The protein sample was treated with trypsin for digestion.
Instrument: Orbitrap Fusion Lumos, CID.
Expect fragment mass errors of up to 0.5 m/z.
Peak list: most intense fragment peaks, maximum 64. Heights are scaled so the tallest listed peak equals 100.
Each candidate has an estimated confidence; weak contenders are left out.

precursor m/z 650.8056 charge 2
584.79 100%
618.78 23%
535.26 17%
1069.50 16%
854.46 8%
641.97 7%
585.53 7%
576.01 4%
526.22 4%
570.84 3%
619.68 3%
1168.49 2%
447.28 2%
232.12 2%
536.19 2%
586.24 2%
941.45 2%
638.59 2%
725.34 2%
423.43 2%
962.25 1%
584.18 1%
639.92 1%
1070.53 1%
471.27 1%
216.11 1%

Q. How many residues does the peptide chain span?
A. It contains 9 residues.

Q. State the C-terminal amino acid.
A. It is asparagine (N).

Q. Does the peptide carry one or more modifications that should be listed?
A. Yes, the peptide is modified: a TMT 6/10/11-plex tag on the N-terminus and carbamidomethylation on C3.

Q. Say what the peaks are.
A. y2 +VN 232.12 | y4 +SQ 447.28 | b4 725.34 | b5 +E 854.46 | b6 +S 941.45 | b7 +Q 1069.50 | b8 +V 1168.49 | p-18^2+ 641.97 | b7 isotope 1070.53

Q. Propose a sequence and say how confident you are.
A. (tmt)-FTC(cam)SESQVN, almost certain, 99%

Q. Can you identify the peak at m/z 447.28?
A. m/z 447.28 is y4: the last 4 residues (SQVN), charge 1+.

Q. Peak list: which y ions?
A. y2 and y4.

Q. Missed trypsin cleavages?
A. No missed sites.